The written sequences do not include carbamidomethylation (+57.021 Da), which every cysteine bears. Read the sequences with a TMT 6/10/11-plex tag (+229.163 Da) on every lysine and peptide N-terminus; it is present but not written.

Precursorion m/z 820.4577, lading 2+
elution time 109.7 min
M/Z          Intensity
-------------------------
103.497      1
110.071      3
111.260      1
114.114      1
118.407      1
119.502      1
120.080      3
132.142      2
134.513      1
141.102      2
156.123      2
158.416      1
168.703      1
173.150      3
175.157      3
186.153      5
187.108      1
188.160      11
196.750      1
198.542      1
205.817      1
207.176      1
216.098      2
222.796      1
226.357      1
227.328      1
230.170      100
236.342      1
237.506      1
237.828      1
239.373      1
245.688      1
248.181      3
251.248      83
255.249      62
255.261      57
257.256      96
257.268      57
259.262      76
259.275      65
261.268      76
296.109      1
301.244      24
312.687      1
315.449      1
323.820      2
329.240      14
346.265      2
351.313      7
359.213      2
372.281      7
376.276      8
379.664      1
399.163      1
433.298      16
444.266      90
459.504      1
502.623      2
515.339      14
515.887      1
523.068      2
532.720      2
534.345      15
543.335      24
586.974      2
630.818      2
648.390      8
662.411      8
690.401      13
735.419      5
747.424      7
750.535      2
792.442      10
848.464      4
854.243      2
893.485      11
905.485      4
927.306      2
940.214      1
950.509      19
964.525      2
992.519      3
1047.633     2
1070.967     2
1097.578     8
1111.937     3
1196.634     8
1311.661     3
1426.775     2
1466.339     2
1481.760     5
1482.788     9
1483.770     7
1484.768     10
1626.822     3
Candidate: VDVFGTGSNTGK
ID confidence: very strong, 99%
Mods: only the fixed ones
Chemical formula: C66[13C]8H120N16[15N]2O23
Mass error: +1.6 ppm
Explained intensity: 37%
Backbone bonds with an ion: 11 of 11
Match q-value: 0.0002
Taxon: Mytilus galloprovincialis
Stretches of unproven order: none
Explained peaks: 120.080 -> imm(F); 216.098 -> internal GTG; 230.170 -> tag ion; 301.244 -> a1; 329.240 -> b1; 376.276 -> y1; 433.298 -> y2; 444.266 -> b2; 515.339 -> a3; 534.345 -> y3; 543.335 -> b3; 648.390 -> y4; 662.411 -> a4; 690.401 -> b4; 735.419 -> y5; 747.424 -> b5; 792.442 -> y6; 848.464 -> b6; 893.485 -> y7; 905.485 -> b7; 950.509 -> y8; 964.525 -> a8; 992.519 -> b8; 1097.578 -> y9; 1196.634 -> y10; 1311.661 -> y11

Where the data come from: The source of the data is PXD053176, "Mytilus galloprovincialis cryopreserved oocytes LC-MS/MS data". Sampled organism(s): Mytilus galloprovincialis. The sample: material: oocytes; multiplexed conditions: seawater control, DMSO 1.5 M, ethylene glycol 1.5 M, each cryoprotectant with flash freezing or monitored slow freezing; fraction: 6. The proteins had been digested by trypsin. Measured on LTQ Orbitrap Elite.